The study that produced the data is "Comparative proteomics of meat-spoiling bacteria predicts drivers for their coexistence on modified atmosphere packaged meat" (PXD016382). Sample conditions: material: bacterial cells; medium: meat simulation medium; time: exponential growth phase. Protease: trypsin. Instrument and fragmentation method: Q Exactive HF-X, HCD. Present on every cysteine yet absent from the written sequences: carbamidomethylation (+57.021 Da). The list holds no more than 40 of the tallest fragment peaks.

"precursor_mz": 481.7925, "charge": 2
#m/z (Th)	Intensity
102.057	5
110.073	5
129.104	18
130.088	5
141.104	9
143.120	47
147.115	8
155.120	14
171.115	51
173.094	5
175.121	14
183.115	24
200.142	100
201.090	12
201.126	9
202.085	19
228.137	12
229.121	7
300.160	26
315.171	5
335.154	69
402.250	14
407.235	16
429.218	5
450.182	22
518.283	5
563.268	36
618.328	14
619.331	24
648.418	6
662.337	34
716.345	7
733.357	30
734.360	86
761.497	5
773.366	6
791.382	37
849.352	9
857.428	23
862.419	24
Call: SNLLKPYK
How sure: 90%
Other candidates: none
Modifications: none
Chemical formula: C45H75N11O12
Matched intensity: 10%
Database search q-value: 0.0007
Protein match: Glycosyltransferase 2-like domain-containing protein (CKN69_00190, A0A2R7ZX82)
Taxon: Carnobacterium divergens
Residues whose order the peaks leave open: S1-N2, L4-K5, P6-Y7
Peak assignments: 129.104: y1-H2O; 130.088: y1-NH3; 147.115: y1; 202.085: b2; 315.171: b3; 407.235: y3; 648.418: y5; 761.497: y6
Likely co-fragmented peptide: VAEVIDCR, charge 2, m/z 481.25; its peaks: 171.115: b2; 175.121: y1; 300.160: b3; 335.154: y2; 450.182: y3; 563.268: y4; 662.337: y5; 791.382: y6; 862.419: y7